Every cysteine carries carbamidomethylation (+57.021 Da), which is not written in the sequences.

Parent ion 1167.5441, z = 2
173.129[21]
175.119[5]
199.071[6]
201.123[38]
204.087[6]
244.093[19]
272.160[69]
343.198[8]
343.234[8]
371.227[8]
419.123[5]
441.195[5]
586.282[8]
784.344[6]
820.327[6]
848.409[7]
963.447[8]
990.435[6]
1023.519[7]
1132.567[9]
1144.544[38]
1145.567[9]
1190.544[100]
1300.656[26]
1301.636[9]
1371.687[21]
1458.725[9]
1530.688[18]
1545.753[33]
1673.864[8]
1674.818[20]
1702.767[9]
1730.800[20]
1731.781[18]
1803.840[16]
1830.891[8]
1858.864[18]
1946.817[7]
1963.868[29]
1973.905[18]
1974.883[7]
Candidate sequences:
#1 SLAVCEESSARPGGESLQDQTL [almost certain, 99%]
PTMs: only the fixed ones
Chemical formula: C94H156N28O39S
Precursor error: -2.9 ppm
Share of listed intensity explained: 80%
Bonds covered: 14 of 21
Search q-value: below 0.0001
Protein match: cAMP regulated phosphoprotein 21 (ARPP21, H9FP02)
Protein positions: 68-89
Measured neutral mass: 2333.074 Da
Ion assignments: 1144.544 is y11; 1300.656 is y12; 1371.687 is y13; 1458.725 is y14; 1545.753 is y15; 1674.818 is y16; 1803.840 is y17; 1963.868 is y18; 201.123 is b2; 272.160 is b3; 371.227 is b4; 1190.544 is b11; 1530.688 is b15; 1730.800 is b17; 1858.864 is b18; 1973.905 is b19; 343.198 is y3-H2O; 586.282 is y5-H2O; 1946.817 is y18-NH3; 173.129 is a2; 343.234 is a4; 244.093 is internal-QD; 419.123 is internal-CEE

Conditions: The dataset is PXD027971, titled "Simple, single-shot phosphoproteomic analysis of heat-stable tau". The study's record names Macaca mulatta and Rattus norvegicus. Conditions of this sample: material: dorsolateral prefrontal cortex; time: 19.5 years of age; age group: aged, low tau phosphorylation; extract: heat-stable fraction, total lysate (unenriched). Proteolysis was carried out with trypsin. Instrument | Q Exactive.